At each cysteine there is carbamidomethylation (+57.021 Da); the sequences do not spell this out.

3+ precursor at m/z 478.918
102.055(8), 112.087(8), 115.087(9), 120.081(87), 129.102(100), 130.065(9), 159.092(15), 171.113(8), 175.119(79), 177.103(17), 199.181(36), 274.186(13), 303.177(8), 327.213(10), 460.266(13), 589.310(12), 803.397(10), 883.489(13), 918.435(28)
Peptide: LGFAKDDVEWVR 99%
Molecular formula: C66H99N17O19
Calculated mass: 1433.7303 Da
Matched intensity: 58%
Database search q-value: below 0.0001
Residues the ladder does not order: L1-G2, F3-K5, D7-V8
Ions assigned:
175.119  y1
274.186  y2
460.266  y3
589.310  y4
803.397  y6
918.435  y7
171.113  b2
102.055  immonium E
112.087  immonium R-NH3
120.081  immonium F
159.092  immonium W

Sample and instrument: Taxonomy: Microbacterium sp. LEw-1055. Experimental condition: strain: Viu22. Digestion protease: trypsin. The peptides were measured on Q Exactive HF.